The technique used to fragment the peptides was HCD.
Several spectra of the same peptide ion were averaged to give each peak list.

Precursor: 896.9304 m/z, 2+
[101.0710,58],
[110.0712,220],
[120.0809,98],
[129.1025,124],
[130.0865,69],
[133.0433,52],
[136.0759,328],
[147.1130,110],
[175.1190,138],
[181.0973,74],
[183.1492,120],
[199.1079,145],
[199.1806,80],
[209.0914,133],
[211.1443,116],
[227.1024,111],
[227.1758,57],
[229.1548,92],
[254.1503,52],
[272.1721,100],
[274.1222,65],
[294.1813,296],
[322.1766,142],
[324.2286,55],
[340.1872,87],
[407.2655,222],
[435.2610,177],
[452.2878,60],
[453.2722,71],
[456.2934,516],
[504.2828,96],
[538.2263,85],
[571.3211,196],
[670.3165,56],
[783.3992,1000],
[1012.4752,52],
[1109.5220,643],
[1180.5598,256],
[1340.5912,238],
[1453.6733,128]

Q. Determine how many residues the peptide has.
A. 16 residues long.

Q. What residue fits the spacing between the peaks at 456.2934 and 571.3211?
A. Delta = 115.0277; match: aspartate (D) (residue mass 115.0269).

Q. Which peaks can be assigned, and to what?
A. 133.04 [imm. C(cam)]; 199.11 [a2]; 199.18 [int. IL-CO]; 209.09 [b2-H2O]; 211.14 [y2-H2O]; 227.10 [b2]; 227.18 [int. IL]; 229.15 [y2]; 274.12 [int. LC[+57.0215]]; 322.18 [b3-H2O]; 324.23 [int. PIL]; 340.19 [b3]; 435.26 [b4-H2O]; 453.27 [b4]; 456.29 [y4]; 571.32 [y5]; 783.40 [y7]; 1012.48 [y9]; 1109.52 [y10]; 1180.56 [y11]; 1340.59 [y12]; 1453.67 [y13]

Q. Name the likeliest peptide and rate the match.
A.
1) EPILC[+57.0215]APNDPDDARPL - high, 99%